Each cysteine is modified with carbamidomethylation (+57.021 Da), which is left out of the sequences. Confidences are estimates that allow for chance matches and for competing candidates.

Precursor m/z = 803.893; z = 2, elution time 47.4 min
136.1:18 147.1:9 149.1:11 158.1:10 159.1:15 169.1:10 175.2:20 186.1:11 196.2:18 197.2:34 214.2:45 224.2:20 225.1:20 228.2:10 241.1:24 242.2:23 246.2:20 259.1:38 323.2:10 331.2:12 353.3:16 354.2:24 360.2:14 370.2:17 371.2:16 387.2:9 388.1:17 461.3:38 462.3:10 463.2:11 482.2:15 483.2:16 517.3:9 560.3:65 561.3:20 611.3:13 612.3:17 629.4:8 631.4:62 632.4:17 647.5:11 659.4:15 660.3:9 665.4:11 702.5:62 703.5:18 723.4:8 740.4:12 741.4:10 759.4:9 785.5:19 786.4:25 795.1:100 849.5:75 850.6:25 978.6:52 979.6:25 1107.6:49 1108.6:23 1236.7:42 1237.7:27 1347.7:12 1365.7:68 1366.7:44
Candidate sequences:
1. QLEEEEFAAVTNAR - very high
Theoretical neutral mass: 1605.7635 Da
From protein: DUF2779 domain-containing protein (Tb11.02.4660, Q384Y7)
Position in protein: 715-728
Measured neutral mass: 1605.771 Da
Fragment assignments:
  175.2 y1 +R
  246.2 y2 +A
  360.2 y3 +N
  461.3 y4 +T
  560.3 y5 +V
  631.4 y6 +A
  702.5 y7 +A
  849.5 y8 +F
  978.6 y9 +E
  1107.6 y10 +E
  1236.7 y11 +E
  1365.7 y12 +E
  242.2 b2 +QL
  371.2 b3 +E
  629.4 b5 +EE
  158.1 y1-NH3
  228.2 y2-H2O
  1347.7 y12-H2O
  224.2 b2-H2O
  353.3 b3-H2O
  354.2 b3-NH3
  482.2 b4-H2O
  483.2 b4-NH3
  611.3 b5-H2O
  612.3 b5-NH3
  214.2 a2
  795.1 parent-H2O^2
  462.3 y4 isotope
  561.3 y5 isotope
  632.4 y6 isotope
  703.5 y7 isotope
  850.6 y8 isotope
  979.6 y9 isotope
  1108.6 y10 isotope
  1237.7 y11 isotope
  1366.7 y12 isotope

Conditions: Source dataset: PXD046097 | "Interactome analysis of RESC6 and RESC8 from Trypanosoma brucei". Species: Trypanosoma brucei. Conditions of this sample: strain: procyclic form 29-13; material: mitochondrial extract; extract: streptavidin pulldown of biotinylated proteins; genotype: RESC6-TurboID, RESC14 RNAi. The enzyme used for digestion was trypsin. Spectra were acquired by HCD fragmentation; the instrument was Orbitrap Fusion Lumos. The fragment scans are low resolution (about ±0.5 m/z).